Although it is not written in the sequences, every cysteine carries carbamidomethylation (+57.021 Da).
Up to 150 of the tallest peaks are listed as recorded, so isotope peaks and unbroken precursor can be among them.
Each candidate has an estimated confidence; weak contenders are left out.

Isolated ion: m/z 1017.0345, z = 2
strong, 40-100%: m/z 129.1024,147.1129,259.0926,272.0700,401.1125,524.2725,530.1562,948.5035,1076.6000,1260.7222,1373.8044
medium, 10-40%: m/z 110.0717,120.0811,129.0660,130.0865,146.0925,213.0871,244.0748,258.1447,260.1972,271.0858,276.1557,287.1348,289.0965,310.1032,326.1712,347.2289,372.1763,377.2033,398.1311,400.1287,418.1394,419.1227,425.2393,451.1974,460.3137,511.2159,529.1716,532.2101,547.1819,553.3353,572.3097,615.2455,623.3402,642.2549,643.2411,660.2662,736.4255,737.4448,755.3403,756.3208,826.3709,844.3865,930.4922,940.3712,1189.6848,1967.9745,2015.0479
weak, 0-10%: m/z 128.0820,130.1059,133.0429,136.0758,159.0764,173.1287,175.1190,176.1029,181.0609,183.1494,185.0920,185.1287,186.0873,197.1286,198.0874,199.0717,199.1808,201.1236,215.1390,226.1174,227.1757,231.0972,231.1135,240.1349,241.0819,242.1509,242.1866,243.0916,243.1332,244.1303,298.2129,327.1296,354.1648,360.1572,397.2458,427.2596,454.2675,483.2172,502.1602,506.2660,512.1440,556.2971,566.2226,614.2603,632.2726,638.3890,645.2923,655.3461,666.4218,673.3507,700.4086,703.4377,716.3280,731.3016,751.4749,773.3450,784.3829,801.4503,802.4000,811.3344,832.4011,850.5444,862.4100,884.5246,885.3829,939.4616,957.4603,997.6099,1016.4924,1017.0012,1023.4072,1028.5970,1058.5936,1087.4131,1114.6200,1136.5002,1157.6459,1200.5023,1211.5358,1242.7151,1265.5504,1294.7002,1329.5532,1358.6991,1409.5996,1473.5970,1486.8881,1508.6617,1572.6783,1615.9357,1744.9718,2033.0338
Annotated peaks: 948.50 = y8, 530.16 = b4-NH3, 129.10 = y1-H2O, 272.07 = b2-NH3, 1260.72 = y11, 401.11 = b3-NH3, 147.11 = y1, 259.09 = EE internal, 1373.80 = y12, 1076.60 = y9, 524.27 = y4, 547.18 = b4, 529.17 = b4-H2O, 377.20 = y3, 643.24 = b5-NH3, 326.17 = PDI internal, 289.10 = b2, 1189.68 = y10, 419.12 = CEE internal, 826.37 = b7-H2O, 130.09 = y1-NH3, 425.24 = PDIV internal, 660.27 = b5, 642.25 = b5-H2O, 623.34 = y5, 258.14 = y2-H2O, 756.32 = b6-NH3, 213.09 = PD internal, 930.49 = y8-H2O, 276.16 = y2, 418.14 = b3, 271.09 = b2-H2O, 736.43 = y6, 400.13 = b3-H2O, 532.21 = CEEI internal, 572.31 = PDIVF internal, 120.08 = immonium F, 755.34 = b6-H2O, 372.18 = EEI internal, 844.39 = b7, 1486.89 = y13, 298.21 = IIA internal, 241.08 = EE-H2O internal, 632.27 = a5, 939.46 = b8-H2O, 242.19 = LK internal, 506.27 = y4-H2O, 454.27 = LKPD internal, 185.13 = IA internal, 1242.72 = y11-H2O, 243.13 = EI internal, 773.35 = b6, 1744.97 = y15, 130.11 = y1-H2O M+1, 354.16 = EEI-H2O internal, 1615.94 = y14, 215.14 = EI-CO internal, 1058.59 = y9-H2O, 185.09 = PD-CO internal, 199.18 = II-CO internal, 231.10 = TE internal, 227.18 = II internal, 133.04 = immonium C(cam)
Assignment: QCEEIIALKPDIVFTEK (confidence 99%)
Formula: C91H149N21O29S
Precursor mass error: -0.3 ppm
Intensity explained: 67%
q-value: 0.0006
Protein match: T-complex protein 1 subunit gamma (LOC118274007, A0A2H1VVJ7)
Organism: Spodoptera frugiperda
Measured neutral mass: 2032.054 Da

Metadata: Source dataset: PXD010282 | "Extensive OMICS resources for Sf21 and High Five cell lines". The study covers Spodoptera frugiperda and Trichoplusia ni. Sample conditions: strain: Sf21; material: cells; extract: tryptic peptides, high pH reversed-phase prefractionated; method: MaxQuant Andromeda peak list, HCD FTMS. The protein sample was treated with trypsin for digestion. Where isotope peaks gave a fragment's charge, it was converted to its singly charged m/z.